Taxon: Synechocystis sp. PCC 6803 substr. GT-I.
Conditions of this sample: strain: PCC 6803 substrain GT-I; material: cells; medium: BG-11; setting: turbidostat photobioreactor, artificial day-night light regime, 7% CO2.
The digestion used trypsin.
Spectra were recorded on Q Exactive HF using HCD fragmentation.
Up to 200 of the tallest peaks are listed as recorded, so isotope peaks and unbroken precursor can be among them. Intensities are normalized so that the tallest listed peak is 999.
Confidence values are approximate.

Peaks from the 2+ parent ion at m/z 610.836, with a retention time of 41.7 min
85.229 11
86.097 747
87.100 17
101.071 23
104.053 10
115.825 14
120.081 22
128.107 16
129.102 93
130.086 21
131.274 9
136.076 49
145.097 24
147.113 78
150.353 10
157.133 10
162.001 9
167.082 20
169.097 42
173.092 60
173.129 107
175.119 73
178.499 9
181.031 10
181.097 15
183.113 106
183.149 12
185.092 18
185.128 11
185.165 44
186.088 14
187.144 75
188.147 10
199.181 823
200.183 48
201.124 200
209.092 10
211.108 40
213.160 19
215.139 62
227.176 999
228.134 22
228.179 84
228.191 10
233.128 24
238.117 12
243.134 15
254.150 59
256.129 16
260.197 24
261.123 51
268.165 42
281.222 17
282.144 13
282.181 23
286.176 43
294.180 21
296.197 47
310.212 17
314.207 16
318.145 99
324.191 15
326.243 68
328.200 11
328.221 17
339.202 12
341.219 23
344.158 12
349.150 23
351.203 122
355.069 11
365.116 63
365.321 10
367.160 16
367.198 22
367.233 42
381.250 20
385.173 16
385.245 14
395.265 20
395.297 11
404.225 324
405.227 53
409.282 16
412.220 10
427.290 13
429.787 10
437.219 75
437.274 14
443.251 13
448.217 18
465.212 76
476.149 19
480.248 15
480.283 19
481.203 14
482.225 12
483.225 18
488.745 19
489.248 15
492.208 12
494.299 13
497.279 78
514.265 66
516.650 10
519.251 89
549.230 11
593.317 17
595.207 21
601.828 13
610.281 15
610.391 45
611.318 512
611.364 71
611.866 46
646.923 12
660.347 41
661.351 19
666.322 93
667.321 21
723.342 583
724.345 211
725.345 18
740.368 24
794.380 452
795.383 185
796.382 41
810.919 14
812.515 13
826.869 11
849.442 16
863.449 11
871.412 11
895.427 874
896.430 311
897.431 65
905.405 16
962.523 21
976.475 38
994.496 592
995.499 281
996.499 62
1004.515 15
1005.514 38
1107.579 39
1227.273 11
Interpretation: LLVTAGFDGTAR (99%)
Elemental formula: C54H89N15O17
Bond coverage: 9 of 11
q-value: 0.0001
Neutral mass: 1219.657 Da
Residues whose order the peaks leave open: G9-A11
Peak assignments: b2 (227.176) | y9 (895.427) | a2 (199.181) | imm(L/I) (86.097) | y10 (994.496) | y7 (723.342) | y8 (794.380) | y4 (404.225) | y9 M+1 (896.430) | y10 M+1 (995.499) | y7 M+1 (724.345) | internal-VT (201.124) | y8 M+1 (795.383) | internal-VT-CO (173.129) | internal-VT-H2O (183.113) | y6 (666.322) | y5 (519.251) | b2 M+1 (228.179) | y1 (175.119) | b3 (326.243) | y9 M+2 (897.431) | y10 M+2 (996.499) | internal-TA (173.092) | y4 M+1 (405.227) | a2 M+1 (200.183) | internal-LVT-H2O (296.197) | internal-LV-CO (185.165) | y8 M+2 (796.382) | y11 (1107.579) | internal-TA-CO (145.097) | imm(F) (120.081) | y6 M+1 (667.321) | y10-H2O^2+ (488.745) | internal-LV (213.160) | y9^2+ (448.217) | y7 M+2 (725.345) | imm(L/I) M+1 (87.100) | b4-H2O (409.282) | internal-LVT (314.207) | y10-H2O^2+ M+1 (489.248) | internal-LVTA (385.245) | parent-H2O^2+ (601.828) | b4 (427.290)